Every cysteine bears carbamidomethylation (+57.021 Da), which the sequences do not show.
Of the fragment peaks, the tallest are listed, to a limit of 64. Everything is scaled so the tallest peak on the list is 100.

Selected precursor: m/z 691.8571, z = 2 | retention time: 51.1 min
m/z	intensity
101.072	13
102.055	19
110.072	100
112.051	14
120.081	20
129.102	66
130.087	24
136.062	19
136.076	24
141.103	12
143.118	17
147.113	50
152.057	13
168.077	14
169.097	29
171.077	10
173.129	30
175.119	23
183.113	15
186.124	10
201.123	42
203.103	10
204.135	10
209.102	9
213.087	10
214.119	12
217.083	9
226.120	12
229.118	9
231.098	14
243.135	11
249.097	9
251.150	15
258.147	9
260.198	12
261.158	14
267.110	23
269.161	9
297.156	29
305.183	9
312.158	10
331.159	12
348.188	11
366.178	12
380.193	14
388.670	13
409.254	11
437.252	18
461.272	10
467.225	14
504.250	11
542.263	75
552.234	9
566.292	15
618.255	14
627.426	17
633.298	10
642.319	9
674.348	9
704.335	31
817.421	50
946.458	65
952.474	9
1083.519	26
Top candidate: VSIHEIAEQSNR
Reliability: secure
Also possible: none in contention
Formula: C57H95N19O21
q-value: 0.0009
Protein's organism: Caenorhabditis elegans
Observed mass: 1381.700 Da
Residues whose order the peaks leave open: S2-I3, Q9-N11
Assignments: 101.072 (imm. Q), 102.055 (imm. E), 110.072 (imm. H), 169.097 (b2-H2O), 175.119 (y1), 380.193 (int IHE), 409.254 (a4), 437.252 (b4), 467.225 (int SIHE), 504.250 (y4), 542.263 (y9++), 566.292 (b5), 633.298 (y5), 642.319 (y11++), 704.335 (y6), 817.421 (y7), 946.458 (y8), 1083.519 (y9)

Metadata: Species listed for the study: Caenorhabditis elegans and Homo sapiens. Proteins were subjected to digestion with trypsin. The fragmentation method was HCD, and the measurements were made on Q Exactive HF.